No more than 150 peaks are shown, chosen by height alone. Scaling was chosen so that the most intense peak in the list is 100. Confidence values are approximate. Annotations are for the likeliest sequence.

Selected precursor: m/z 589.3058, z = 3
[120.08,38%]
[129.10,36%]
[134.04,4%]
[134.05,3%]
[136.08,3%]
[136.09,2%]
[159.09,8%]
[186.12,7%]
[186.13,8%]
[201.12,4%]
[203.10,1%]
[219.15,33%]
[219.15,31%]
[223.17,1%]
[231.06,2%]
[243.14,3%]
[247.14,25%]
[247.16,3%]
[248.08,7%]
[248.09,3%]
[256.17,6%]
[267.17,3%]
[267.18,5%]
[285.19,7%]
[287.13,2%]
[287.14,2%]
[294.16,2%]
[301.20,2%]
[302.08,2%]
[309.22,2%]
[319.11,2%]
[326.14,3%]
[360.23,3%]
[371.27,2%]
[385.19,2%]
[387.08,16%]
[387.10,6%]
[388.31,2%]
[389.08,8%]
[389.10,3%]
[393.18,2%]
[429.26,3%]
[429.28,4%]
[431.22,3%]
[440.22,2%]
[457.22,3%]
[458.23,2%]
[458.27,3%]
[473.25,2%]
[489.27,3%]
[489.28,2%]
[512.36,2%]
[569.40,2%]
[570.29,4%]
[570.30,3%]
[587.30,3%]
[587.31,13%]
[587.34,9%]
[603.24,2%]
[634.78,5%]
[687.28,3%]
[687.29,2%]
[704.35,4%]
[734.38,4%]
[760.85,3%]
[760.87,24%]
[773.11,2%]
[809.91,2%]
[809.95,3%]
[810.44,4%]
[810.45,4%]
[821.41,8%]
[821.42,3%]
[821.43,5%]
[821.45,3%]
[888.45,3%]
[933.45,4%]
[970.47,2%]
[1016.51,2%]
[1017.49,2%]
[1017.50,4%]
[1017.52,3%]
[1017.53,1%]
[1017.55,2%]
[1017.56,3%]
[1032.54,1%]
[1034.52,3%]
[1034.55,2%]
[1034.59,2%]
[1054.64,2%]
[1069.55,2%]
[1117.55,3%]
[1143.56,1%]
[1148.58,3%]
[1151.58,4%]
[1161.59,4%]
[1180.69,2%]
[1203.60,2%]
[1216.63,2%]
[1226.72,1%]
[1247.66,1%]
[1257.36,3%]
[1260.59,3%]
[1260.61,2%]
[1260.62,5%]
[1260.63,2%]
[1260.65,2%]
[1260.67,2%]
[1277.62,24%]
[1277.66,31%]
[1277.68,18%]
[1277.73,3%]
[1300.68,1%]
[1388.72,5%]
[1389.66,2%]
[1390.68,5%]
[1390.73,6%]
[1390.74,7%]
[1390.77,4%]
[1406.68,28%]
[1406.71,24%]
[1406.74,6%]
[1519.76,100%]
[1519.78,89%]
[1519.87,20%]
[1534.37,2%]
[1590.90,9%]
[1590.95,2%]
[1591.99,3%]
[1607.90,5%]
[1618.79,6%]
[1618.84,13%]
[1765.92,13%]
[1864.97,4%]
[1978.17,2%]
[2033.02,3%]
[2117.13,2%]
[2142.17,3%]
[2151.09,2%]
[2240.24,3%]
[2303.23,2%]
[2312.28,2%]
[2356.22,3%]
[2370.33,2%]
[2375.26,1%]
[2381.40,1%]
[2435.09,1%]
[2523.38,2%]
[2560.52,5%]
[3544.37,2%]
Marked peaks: 1519.76 y(13) | 120.08 Imm-F | 219.15 a(2) | 1406.68 y(12) | 247.14 b(2) | 1277.62 y(11) | 587.31 y(5) | 1618.84 b(14) | 159.09 Imm-W | 734.38 y(6) | 1017.50 y(9)-17 | 570.29 y(5)-17 | 1161.59 b(10)-18 | 821.42 y(7) | 489.27 b(4) | 360.23 b(3) | 1034.52 y(9) | 294.16 y(5)^2+ | 1260.61 y(11)-17 | 473.25 b(8)^2+ | 1016.51 y(9)-18 | 1203.60 y(10)-17 | 287.13 y(2)-17 | 1389.66 y(12)-17 | 1032.54 b(9)
Rank 1: FVLEGWGRSFPSVRE [confident, 99%]
Mods: none
Formula: C82H120N22O22
Theoretical neutral mass: 1764.8948 Da
Mass error: +0.5 ppm
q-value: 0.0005
Protein's organism: Homo sapiens
Order taken from the database: F1-V2, G5-W6, G7-R8, P11-R14

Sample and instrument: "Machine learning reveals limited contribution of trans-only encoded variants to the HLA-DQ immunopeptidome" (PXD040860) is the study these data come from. The sample was sourced from Homo sapiens. Conditions of this sample: run type: fraction series; strain: IHW09090; material: HLA-homozygous B lymphoblastoid cells; medium: RPMI with 15% fetal bovine serum and sodium pyruvate; extract: HLA-DQ-bound peptides (SPVL3 antibody affinity eluate); fraction: RP-HPLC fraction 24. Enzyme: none (no digestion step). The mass spectrometer was TripleTOF 5600.